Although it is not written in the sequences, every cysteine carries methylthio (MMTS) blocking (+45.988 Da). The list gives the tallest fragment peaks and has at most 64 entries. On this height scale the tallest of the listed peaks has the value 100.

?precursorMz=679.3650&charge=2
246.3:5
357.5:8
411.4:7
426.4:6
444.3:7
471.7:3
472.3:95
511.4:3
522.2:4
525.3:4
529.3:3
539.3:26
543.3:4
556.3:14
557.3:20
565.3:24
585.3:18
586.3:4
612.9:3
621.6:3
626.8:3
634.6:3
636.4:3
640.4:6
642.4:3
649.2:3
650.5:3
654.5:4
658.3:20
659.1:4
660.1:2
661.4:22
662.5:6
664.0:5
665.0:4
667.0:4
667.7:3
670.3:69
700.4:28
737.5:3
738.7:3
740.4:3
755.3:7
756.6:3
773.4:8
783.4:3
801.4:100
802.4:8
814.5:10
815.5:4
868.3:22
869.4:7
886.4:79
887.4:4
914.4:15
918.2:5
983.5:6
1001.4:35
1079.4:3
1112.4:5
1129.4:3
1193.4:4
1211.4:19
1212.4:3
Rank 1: DLQSLTDLPEVK (confidence 0.99)
Modified residues: none; Formula: C59H100N14O22; Intensity explained: 80%; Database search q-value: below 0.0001; Taxon: Bemisia tabaci; Order not shown by the fragments: D1-L2, P9-E10
Explained peaks:
y2 246.3
b4 444.3
y4 472.3
a5 529.3
b5-H2O 539.3
y10-H2O(2+) 556.3
b5 557.3
y10(2+) 565.3
y5 585.3
y5 isotope 586.3
b6-H2O 640.4
b6 658.3
b6 isotope 659.1
precursor-H2O(2+) 670.3
y6 700.4
b7-H2O 755.3
b7 773.4
y7-H2O 783.4
y7 801.4
y7 isotope 802.4
b8-H2O 868.3
b8 886.4
b8 isotope 887.4
y8 914.4
y9 1001.4
b10 1112.4
b11 1211.4
b11 isotope 1212.4

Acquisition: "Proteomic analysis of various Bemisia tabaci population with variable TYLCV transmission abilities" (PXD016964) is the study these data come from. The biological material was derived from Bemisia tabaci. Sample conditions: material: whole adult insects; medium: cotton seedlings. Digestion: trypsin. Source instrument: LTQ Orbitrap Velos. Fragment masses are of low resolution, good to about 0.5 m/z.